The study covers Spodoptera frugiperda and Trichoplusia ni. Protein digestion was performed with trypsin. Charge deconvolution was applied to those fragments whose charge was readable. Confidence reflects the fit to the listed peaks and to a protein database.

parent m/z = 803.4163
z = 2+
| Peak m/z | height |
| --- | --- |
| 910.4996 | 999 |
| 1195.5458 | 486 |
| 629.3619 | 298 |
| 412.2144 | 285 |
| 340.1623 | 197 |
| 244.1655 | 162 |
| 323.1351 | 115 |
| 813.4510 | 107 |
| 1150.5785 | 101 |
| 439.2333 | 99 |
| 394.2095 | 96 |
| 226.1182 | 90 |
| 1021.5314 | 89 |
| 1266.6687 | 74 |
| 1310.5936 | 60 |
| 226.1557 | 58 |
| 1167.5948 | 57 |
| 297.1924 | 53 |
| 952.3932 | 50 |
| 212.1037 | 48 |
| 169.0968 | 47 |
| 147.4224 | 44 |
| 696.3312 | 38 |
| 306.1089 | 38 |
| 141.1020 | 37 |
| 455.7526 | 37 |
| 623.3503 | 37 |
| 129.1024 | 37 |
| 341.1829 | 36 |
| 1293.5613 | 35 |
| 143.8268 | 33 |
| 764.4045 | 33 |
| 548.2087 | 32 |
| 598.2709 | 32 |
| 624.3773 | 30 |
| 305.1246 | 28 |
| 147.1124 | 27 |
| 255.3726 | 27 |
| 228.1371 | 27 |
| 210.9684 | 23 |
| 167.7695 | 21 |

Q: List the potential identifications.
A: NPQVQEPPSPGSQLK
How sure: 0.99

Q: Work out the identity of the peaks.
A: 129.1024 = y1-H2O | 147.1124 = y1 | 212.1037 = b2 | 226.1182 = int PQ | 323.1351 = b3-NH3 | 340.1623 = b3 | 439.2333 = b4 | 455.7526 = y9^2+ | 629.3619 = y6 | 696.3312 = b6 | 813.4510 = y8 | 910.4996 = y9 | 1021.5314 = y10-H2O | 1150.5785 = y11-NH3 | 1167.5948 = y11 | 1266.6687 = y12

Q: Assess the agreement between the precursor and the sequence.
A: Referenced to the computed m/z of 803.4152, the error is +1.4 ppm.

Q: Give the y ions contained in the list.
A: y1, y6, y8, y9, y11 and y12.

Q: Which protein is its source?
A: Uncharacterized protein C19orf47 (LOC113496672, A0A7E5VU20, Trichoplusia ni), residues 124 to 138.